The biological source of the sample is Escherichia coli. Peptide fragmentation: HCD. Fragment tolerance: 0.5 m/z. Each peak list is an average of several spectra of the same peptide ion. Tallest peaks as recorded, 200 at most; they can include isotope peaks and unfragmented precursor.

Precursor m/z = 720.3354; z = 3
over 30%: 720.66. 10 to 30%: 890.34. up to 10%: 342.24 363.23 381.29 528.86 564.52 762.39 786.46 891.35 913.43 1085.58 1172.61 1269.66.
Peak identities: 913.43 y7, 1085.58 y9, 1172.61 y10, 1269.66 y11, 381.29 b7^2+, 890.34 b8, 528.86 b10-H2O^2+, 564.52 b11-H2O^2+, 891.35 b8 isotope
ID: HGHNEADEPSATQPL(+6)MYQK
Confidence: probable
Calculated monoisotopic mass: 2157.9845 Da | Intensity explained: 25% | Protein match: 2-oxoglutarate dehydrogenase E1 component (sucA, P0AFG3) | Residues whose order the peaks leave open: H1-D7, A11-T12, Q13-K19